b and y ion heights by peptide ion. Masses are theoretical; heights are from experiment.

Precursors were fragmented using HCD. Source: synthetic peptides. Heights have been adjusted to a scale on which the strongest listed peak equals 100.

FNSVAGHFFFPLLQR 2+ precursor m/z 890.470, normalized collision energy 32
175.119	30	y1
262.119	36	b2
303.178	9	y2
349.151	38	b3
416.262	7	y3
602.835	26	y9^2+
626.398	71	y5
631.346	10	y10^2+
666.864	16	y11^2+
713.337	20	b7
716.398	15	y12^2+
759.914	22	y13^2+
773.467	52	y6
816.936	14	y14^2+
860.405	16	b8
920.535	93	y7
1007.473	11	b9
1067.604	100	y8
1154.542	14	b10
1204.663	32	y9
1261.684	79	y10
1332.721	75	y11
1431.790	10	y12
1518.822	11	y13

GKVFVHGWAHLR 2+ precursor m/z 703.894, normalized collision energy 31
175.119	15	y1
186.124	27	b2
285.192	18	b3
288.203	5	y2
425.262	7	y3
432.261	19	b4
438.733	21	y7^2+
488.267	8	y8^2+
496.299	11	y4
531.329	15	b5
560.296	1	b10^2+
561.801	23	y9^2+
611.336	24	y10^2+
668.388	17	b6
682.378	13	y5
725.409	4	b7
739.400	70	y6
876.459	100	y7
911.489	2	b8
975.527	34	y8
982.526	3	b9
1119.585	2	b10
1122.596	39	y9
1221.664	8	y10
1232.669	3	b11

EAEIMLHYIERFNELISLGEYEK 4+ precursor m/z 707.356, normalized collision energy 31
147.113	25	y1
201.087	10	b2
276.155	8	y2
369.687	6	y6^2+
439.219	16	y3
625.283	83	y5
714.029	28	y17^3+
738.367	25	y6
751.723	10	y18^3+
795.403	46	y19^3+
823.903	9	b13^2+
824.397	8	b7
825.399	100	y7
833.098	24	y20^3+
876.112	18	y21^3+
888.425	19	b14^2+
920.478	17	y15^2+
938.483	24	y8
944.967	15	b15^2+
1002.010	31	y16^2+
1070.539	14	y17^2+
1100.544	17	b9

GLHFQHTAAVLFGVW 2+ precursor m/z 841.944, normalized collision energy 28
205.097	33	y1
304.166	20	y2
308.172	4	b3
361.187	2	y3
446.725	9	b8^2+
482.243	54	b9^2+
508.255	6	y4
531.778	93	b10^2+
583.299	4	b5
588.320	66	b11^2+
621.340	5	y5
661.854	25	b12^2+
690.365	100	b13^2+
720.358	4	b6
739.899	18	b14^2+
821.405	3	b7
892.442	6	b8
963.480	19	b9
1062.548	32	b10
1175.632	19	b11
1322.700	8	b12
1379.722	12	b13
1478.790	3	b14

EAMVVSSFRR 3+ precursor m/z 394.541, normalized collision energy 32
175.119	42	y1
201.087	4	b2
239.648	1	y3^2+
283.164	5	y4^2+
326.680	37	y5^2+
376.214	100	y6^2+
425.748	71	y7^2+
491.269	35	y8^2+
526.787	7	y9^2+
565.320	5	y4
652.353	15	y5
751.421	5	y6

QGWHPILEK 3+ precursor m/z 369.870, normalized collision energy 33
147.113	99	y1
186.087	3	b2
276.155	59	y2
300.192	47	y5^2+
368.721	40	y6^2+
372.167	4	b3
389.239	100	y3
461.761	4	y7^2+
481.248	1	b8^2+
490.272	6	y8^2+
502.324	42	y4
509.226	2	b4
599.376	99	y5
606.278	5	b5
736.435	8	y6

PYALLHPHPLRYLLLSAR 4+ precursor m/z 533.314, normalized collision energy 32
175.119	6	y1
261.123	8	b2
332.160	9	b3
348.197	6	b6^2+
445.245	7	b4
446.938	6	y11^3+
465.253	2	b8^2+
479.289	11	y12^3+
524.976	10	y13^3+
562.328	3	b14^3+
562.670	4	y14^3+
600.365	7	y15^3+
601.374	62	y10^2+
624.044	39	y16^3+
669.904	12	y11^2+
678.398	34	y17^3+
695.388	6	b6
718.430	100	y12^2+
786.960	21	y13^2+
835.504	3	y7
843.502	7	y14^2+
900.044	3	y15^2+

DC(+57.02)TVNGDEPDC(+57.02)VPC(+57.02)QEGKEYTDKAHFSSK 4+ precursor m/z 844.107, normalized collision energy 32
147.113	4	y1
226.119	4	y6^3+
234.145	5	y2
276.065	28	b2
321.177	11	y3
377.113	20	b3
468.245	10	y4
476.181	4	b4
592.291	3	y10^2+
605.304	14	y5
671.311	11	y17^3+
676.341	12	y6
704.334	2	y18^3+
749.370	7	y13^2+
762.272	3	b7
804.436	14	y7
813.892	4	y14^2+
828.370	14	y21^3+
877.921	4	y15^2+
891.315	5	b8
919.463	6	y8
928.734	3	y24^3+
957.936	3	y16^2+
1006.463	100	y17^2+
1020.511	6	y9
1055.997	8	y18^2+
1136.012	5	y19^2+
1183.574	6	y10
1193.526	6	y20^2+
1242.052	19	y21^2+
1306.573	3	y22^2+
1312.617	5	y11
1497.733	3	y13

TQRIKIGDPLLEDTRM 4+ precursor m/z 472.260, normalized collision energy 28
150.058	8	y1
230.114	3	b2
304.847	1	b8^3+
306.159	4	y2
337.198	5	b9^3+
382.684	7	y6^2+
386.215	3	b3
399.253	3	b7^2+
407.207	35	y3
456.767	47	b8^2+
499.299	6	b4
505.293	41	b9^2+
522.234	33	y4
561.835	100	b10^2+
618.377	16	b11^2+
627.394	2	b5
651.277	59	y5
740.478	2	b6
764.361	32	y6
797.499	2	b7
912.526	7	b8

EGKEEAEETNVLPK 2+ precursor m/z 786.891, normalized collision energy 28
147.113	7	y1
187.071	1	b2
244.166	100	y2
315.166	7	b3
357.250	17	y3
444.209	16	b4
456.318	3	y4
559.236	5	b10^2+
570.361	3	y5
573.251	10	b5
608.770	4	b11^2+
644.289	8	b6
671.409	7	y6
693.859	13	y12^2+
722.370	10	y13^2+
773.331	8	b7
800.451	10	y7
902.374	7	b8
929.494	15	y8
1000.531	24	y9
1003.421	3	b9
1117.464	6	b10
1129.573	22	y10
1216.533	12	b11
1258.616	20	y11
1329.617	21	b12

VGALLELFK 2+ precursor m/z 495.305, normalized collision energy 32
147.113	17	y1
157.097	43	b2
228.134	28	b3
294.181	18	y2
407.265	16	y3
536.308	25	y4
649.392	38	y5
762.476	25	y6
833.513	36	y7
890.535	100	y8